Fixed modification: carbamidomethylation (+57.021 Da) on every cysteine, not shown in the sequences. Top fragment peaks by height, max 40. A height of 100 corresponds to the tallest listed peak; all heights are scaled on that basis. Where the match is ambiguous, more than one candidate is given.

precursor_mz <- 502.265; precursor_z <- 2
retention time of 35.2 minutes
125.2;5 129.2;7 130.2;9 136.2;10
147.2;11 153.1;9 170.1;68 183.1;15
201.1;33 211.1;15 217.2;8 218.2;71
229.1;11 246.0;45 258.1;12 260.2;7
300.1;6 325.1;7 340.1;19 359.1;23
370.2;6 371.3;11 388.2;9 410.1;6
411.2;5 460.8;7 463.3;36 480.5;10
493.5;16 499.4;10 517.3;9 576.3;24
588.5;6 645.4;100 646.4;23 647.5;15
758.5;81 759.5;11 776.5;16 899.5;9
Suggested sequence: NMIGAEQLK
Confidence: 99%
Modified residues: none; Chemical formula: C42H74N12O14S; Explained intensity: 57%; Cleavages seen: 7 of 8; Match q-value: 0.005; Neutral mass: 1002.515 Da; Order not shown by the fragments: N1-M2
Labelled peaks:
125.2;5(none) 129.2;7(y1-H2O+) 130.2;9(y1-NH3+) 136.2;10(none)
147.2;11(y1+) 153.1;9(none) 170.1;68(none) 183.1;15(none)
201.1;33(none) 211.1;15(none) 217.2;8(none) 218.2;71(a2+)
229.1;11(b2-NH3+) 246.0;45(b2+) 258.1;12(none) 260.2;7(y2+)
300.1;6(none) 325.1;7(none) 340.1;19(none) 359.1;23(b3+)
370.2;6(y3-H2O+) 371.3;11(none) 388.2;9(y3+) 410.1;6(none)
411.2;5(none) 460.8;7(none) 463.3;36(none) 480.5;10(none)
493.5;16(precursor-H2O++) 499.4;10(y4-H2O+) 517.3;9(y4+) 576.3;24(none)
588.5;6(y5+) 645.4;100(y6+) 646.4;23(y6+ M+1) 647.5;15(none)
758.5;81(y7+) 759.5;11(y7+ M+1) 776.5;16(none) 899.5;9(none)

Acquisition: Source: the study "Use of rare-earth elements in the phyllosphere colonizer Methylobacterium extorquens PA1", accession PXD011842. The sample was taken from Methylorubrum extorquens PA1. Sample conditions: strain: PA1; material: bacterial cells. Digestion of the proteins employed trypsin. Instrument used: Orbitrap Fusion. Fragmentation used: HCD. Expect fragment mass errors of up to 0.5 m/z.